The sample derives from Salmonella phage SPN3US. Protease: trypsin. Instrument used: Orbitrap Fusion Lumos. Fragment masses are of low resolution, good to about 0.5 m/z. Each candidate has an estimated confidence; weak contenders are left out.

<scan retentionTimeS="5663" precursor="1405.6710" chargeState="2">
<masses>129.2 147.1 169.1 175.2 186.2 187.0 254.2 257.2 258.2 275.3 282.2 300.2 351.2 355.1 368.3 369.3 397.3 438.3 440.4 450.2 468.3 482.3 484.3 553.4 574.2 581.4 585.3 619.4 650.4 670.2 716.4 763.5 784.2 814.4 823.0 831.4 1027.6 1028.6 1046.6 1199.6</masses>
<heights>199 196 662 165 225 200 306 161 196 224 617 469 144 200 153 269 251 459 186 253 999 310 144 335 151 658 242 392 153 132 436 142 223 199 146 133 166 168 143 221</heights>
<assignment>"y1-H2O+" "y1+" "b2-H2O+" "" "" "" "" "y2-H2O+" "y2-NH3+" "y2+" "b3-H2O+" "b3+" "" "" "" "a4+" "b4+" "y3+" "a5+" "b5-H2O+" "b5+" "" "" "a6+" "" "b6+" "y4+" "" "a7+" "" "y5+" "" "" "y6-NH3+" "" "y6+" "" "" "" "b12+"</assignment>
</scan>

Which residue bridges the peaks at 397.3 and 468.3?
It works out to 71.0, which fits alanine (A) (residue mass 71.0).

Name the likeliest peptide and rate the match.
1. GEIPAIPASLIHPSLC(cam)C(cam)YDMFYQK: 0.99

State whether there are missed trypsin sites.
The peptide contains none.

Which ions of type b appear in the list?
b3, b4, b5, b6 and b12.

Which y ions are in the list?
y1, y2, y3, y4, y5 and y6.

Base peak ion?
The signal at m/z 468.3 is annotated b5+: the first 5 residues (GEIPA), charge 1+.